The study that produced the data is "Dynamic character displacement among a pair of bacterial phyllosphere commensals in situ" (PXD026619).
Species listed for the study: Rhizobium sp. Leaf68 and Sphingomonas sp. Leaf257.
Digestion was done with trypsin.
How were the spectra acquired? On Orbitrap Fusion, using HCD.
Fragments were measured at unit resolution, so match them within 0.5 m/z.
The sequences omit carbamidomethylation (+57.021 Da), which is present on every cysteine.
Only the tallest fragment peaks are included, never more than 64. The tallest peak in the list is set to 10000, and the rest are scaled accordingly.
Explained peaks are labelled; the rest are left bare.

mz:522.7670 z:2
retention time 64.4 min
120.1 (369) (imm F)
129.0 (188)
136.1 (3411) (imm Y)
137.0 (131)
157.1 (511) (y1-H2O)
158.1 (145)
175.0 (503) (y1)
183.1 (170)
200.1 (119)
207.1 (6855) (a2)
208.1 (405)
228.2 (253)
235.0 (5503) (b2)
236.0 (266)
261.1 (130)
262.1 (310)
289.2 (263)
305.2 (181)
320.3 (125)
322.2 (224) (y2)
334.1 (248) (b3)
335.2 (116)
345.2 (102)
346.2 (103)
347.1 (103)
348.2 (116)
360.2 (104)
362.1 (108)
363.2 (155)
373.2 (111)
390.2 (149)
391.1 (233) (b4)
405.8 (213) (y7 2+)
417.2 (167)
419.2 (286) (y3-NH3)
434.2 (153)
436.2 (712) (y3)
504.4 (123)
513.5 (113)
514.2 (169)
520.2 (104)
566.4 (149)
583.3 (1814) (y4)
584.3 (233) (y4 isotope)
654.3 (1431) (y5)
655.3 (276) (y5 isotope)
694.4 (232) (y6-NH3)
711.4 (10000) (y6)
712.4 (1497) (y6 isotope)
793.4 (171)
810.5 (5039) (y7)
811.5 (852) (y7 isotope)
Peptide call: AYVGAFNFR
Certainty: 0.99
PTMs: none
Error: +0.6 ppm
Cleavages seen: 7 of 8
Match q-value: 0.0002
Protein: Energy-dependent translational throttle protein EttA (ettA, A0A147J373)
Residues: 430-438
Residues the ladder does not order: A1-Y2